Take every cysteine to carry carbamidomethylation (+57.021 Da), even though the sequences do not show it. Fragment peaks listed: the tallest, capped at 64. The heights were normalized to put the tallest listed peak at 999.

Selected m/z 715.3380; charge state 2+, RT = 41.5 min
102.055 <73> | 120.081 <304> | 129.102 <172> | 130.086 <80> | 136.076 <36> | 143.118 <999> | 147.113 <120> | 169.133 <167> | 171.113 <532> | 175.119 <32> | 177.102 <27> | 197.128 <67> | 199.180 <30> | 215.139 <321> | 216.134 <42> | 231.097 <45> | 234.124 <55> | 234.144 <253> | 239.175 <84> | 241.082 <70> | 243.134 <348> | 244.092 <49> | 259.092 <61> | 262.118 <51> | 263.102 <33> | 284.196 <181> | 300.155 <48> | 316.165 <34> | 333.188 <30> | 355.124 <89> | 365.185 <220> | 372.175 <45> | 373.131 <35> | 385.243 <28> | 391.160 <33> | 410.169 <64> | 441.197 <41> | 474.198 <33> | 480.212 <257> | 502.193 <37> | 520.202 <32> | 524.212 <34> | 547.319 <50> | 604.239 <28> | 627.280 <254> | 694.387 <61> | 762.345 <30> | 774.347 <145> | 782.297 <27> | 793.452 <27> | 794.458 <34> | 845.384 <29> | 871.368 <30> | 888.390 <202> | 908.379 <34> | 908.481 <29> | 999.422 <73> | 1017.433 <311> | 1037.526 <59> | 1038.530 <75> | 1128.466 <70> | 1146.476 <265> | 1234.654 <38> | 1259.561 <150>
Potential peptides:
- GILEENFFDMSK (99%)
Formula: C64H96N14O21S
Monoisotopic mass: 1428.6595 Da
Mass error: +1.3 ppm
Intensity explained: 82%
Protein match: Pyrophosphate--fructose 6-phosphate 1-phosphotransferase (pfp, A3DCA6)
Species: Acetivibrio thermocellus
Observed mass: 1428.661 Da
Annotation:
a_2: 143.118
b_2: 171.113
LE internal: 243.134
LE-CO internal: 215.139
y_8: 1017.433
F immonium: 120.081
y_9: 1146.476
y_4: 480.212
y_5: 627.280
y_2: 234.144
y_3: 365.185
y_7: 888.390
b_3: 284.196
y_1-H2O: 129.102
y_10: 1259.561
y_6: 774.347
y_1: 147.113
y_1-NH3: 130.086
y_8-H2O: 999.422
E immonium: 102.055
y_9-H2O: 1128.466
EE-H2O internal: 241.082
FFD internal: 410.169
EE internal: 259.092
NF-CO internal: 234.124
NF internal: 262.118
EN internal: 244.092
EE-CO internal: 231.097
LEE internal: 372.175
y_2-H2O: 216.134
NFFD internal: 524.212
FD internal: 263.102
ENF internal: 391.160
EENF internal: 520.202
y_7-NH3: 871.368

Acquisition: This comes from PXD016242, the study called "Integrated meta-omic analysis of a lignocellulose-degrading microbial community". The sample: organism: SEM1b microbial consortium (Ruminiclostridium thermocellum, Coprothermobacter proteolyticus, Methanothermobacter thermautotrophicus and others); material: cells from culture; medium: spruce cellulose medium; time: 13 h. Protease: trypsin. Measured on Q Exactive (HCD).